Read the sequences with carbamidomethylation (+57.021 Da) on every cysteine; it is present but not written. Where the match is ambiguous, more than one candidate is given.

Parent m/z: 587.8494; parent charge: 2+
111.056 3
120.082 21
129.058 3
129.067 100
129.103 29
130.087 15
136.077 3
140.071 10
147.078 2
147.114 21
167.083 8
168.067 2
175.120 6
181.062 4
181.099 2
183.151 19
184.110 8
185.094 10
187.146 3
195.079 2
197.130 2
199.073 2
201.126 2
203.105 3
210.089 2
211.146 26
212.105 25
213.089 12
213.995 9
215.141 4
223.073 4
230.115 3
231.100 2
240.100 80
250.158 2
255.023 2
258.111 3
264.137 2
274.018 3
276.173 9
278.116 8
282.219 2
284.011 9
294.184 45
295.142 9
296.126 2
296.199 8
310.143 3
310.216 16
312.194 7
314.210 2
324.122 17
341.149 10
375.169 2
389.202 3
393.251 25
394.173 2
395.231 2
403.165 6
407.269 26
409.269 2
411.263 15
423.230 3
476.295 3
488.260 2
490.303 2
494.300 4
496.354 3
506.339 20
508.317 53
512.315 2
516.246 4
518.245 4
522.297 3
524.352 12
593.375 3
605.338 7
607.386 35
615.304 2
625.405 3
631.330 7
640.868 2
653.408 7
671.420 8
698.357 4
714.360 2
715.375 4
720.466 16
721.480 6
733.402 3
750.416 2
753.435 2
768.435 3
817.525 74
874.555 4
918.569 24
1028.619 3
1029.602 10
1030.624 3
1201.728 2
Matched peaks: 147.114: y1 +K, 294.184: y2 +F, 393.251: y3 +V, 506.339: y4 +I, 607.386: y5 +T, 720.466: y6 +L, 817.525: y7 +P, 409.269: y7^2, 918.569: y8 +T, 129.067: b2 +AG, 129.103: y1-18, 130.087: y1-17, 276.173: y2-18, 1028.619: y9-18, 1029.602: y9-17, 111.056: b2-18, 240.100: b3-17, 341.149: b4-17, 183.151: int(PL-28), 187.146: int(LT-28), 197.130: int(LT-18), 211.146: int(PL), 212.105: int(QT-18), 215.141: int(LT), 230.115: int(QT), 296.199: int(TIV-18), 312.194: int(TPL), 314.210: int(TIV), 524.352: int(PLTIV), 671.420: int(PLTIVF), 120.082: immonium F
Assignment: AGQTPLTIVFK - 99%
Modifications: none | Theoretical neutral mass: 1173.6758 Da | Error: +7.2 ppm | Share of listed intensity explained: 63% | Bond coverage: 9 of 10 | Measured neutral mass: 1173.684 Da | Stretches of unproven order: A1-G2

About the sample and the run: Sample species: Homo sapiens. Fragmented by HCD.